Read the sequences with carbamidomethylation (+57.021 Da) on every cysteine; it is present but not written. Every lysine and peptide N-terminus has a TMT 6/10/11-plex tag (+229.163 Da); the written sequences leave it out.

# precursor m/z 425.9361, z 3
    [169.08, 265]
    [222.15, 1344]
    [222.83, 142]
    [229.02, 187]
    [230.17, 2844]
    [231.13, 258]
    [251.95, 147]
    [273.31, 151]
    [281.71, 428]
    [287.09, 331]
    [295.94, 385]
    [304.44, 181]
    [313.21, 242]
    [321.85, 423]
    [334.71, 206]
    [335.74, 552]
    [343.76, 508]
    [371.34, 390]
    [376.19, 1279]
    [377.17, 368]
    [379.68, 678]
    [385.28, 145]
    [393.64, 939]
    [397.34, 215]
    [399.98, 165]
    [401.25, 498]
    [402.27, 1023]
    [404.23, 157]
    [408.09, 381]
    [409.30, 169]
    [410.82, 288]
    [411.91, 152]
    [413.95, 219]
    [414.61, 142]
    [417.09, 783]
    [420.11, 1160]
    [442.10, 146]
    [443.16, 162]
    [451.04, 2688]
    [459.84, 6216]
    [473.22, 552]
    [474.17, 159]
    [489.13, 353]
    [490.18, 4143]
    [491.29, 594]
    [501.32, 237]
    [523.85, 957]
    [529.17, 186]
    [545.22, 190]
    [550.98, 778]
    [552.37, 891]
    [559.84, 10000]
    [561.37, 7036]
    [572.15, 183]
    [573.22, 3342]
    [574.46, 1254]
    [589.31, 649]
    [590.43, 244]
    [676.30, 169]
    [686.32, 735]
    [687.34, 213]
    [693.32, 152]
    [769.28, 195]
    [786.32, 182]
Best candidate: GRFPVNK
Match confidence: 0.99
Elemental formula: C53[13C]8H100N14[15N]2O13; Calculated monoisotopic mass: 1274.7865 Da; Precursor mass error: -0.0 ppm; Matched intensity: 32%; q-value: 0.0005; Protein match: Receptor-type tyrosine-protein phosphatase zeta (Ptprz1, B9EKR1); Position in protein: 1441-1447; Measured neutral mass: 1274.786 Da; Residues whose order the peaks leave open: none
Fragment assignments:
m/z 490.18: y2
m/z 573.22: b3-17
m/z 451.04: b6^2
m/z 222.15: b2^2
m/z 376.19: y1
m/z 420.11: prec-18^3
m/z 393.64: b5^2
m/z 417.09: y5^2
m/z 686.32: y4
m/z 589.31: y3
m/z 491.29: y2 isotope
m/z 473.22: y2-17
m/z 343.76: y4^2
m/z 377.17: y1 isotope
m/z 287.09: b1
m/z 474.17: y2-17 isotope

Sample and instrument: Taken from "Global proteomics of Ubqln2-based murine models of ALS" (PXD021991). Species listed for the study: Homo sapiens and Mus musculus. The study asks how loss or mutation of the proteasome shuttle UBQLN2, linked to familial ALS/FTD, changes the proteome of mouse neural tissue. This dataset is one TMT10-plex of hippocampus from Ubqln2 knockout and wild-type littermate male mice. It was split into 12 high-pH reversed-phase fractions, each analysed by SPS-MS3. Conditions of this sample: material: hippocampus; tmt channels: Ubqln2 knockout and wild type littermates mixed; method: TMT10-plex SPS-MS3, Orbitrap Fusion; fraction: 4. Proteins were cut into peptides with trypsin. The method of fragmentation was CID. Low-resolution MS/MS; allow 0.5 m/z on fragment masses.